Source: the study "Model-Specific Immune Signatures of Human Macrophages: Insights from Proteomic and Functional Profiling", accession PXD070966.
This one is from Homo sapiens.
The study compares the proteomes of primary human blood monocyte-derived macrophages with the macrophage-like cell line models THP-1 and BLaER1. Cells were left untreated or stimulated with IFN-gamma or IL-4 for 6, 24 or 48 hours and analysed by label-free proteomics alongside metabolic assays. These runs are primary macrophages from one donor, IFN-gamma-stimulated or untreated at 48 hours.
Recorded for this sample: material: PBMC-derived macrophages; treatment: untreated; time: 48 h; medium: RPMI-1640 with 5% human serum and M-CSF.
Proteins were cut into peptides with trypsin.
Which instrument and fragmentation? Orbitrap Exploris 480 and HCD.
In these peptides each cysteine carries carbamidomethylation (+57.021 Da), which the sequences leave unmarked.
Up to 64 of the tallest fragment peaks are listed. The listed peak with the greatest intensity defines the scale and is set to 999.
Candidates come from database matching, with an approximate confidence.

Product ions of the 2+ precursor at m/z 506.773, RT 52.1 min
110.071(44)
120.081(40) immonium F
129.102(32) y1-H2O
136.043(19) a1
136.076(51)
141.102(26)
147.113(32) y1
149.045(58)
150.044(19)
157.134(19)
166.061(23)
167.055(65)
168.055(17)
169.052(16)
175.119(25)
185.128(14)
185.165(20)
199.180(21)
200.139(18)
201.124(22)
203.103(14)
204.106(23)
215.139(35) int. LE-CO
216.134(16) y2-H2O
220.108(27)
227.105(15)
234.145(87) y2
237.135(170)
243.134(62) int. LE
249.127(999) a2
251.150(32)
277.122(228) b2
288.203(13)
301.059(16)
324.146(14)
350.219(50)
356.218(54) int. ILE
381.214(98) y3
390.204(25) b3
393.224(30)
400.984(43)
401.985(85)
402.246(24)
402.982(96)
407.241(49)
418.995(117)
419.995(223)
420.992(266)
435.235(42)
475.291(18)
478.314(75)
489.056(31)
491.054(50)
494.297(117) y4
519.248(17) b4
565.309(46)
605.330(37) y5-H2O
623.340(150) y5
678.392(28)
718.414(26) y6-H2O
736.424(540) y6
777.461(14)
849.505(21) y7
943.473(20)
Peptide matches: {"M[Dioxidation]ILELFSK": "highly likely, 90%"}
Modified residues: dioxidation on M1 | Molecular formula: C46H77N9O14S | Theoretical neutral mass: 1011.5311 Da | Explained intensity: 56% | Bond coverage: 7 of 7 | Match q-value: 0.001 | From protein: Glutathione S-transferase omega-1 (GSTO1, P78417) | Protein positions: 115-122 | Neutral mass: 1011.531 Da